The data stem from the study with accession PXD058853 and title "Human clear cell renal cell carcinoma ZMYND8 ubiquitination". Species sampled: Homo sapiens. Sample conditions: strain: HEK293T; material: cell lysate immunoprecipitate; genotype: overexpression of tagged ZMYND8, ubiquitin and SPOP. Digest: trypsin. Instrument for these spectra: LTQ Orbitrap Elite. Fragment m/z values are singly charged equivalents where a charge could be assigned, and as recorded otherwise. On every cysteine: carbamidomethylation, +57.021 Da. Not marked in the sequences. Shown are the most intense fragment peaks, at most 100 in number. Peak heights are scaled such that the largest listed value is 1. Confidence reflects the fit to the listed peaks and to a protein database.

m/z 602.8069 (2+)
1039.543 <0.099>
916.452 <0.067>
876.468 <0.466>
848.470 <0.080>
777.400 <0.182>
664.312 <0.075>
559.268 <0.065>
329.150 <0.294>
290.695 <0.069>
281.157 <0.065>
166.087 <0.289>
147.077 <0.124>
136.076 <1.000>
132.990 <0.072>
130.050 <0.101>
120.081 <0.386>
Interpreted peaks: 166.087 (y(1) +F) | 329.150 (y(2) +Y) | 664.312 (b(5)) | 777.400 (b(6) +L) | 876.468 (b(7) +V) | 1039.543 (b(8) +Y) | 848.470 (a(7)) | 120.081 (immonium F) | 136.076 (immonium Y)
Possible sequences:
1) KLDCFLVYF (99%)
Molecular formula: C59H85N11O14S; Calculated mass: 1203.5998 Da; Mass error: -0.5 ppm; Intensity explained: 84%; Bonds covered: 4 of 8; Precursor neutral mass: 1203.599 Da; Termini: one end was not made by the enzyme; Residues the ladder does not order: K1-F5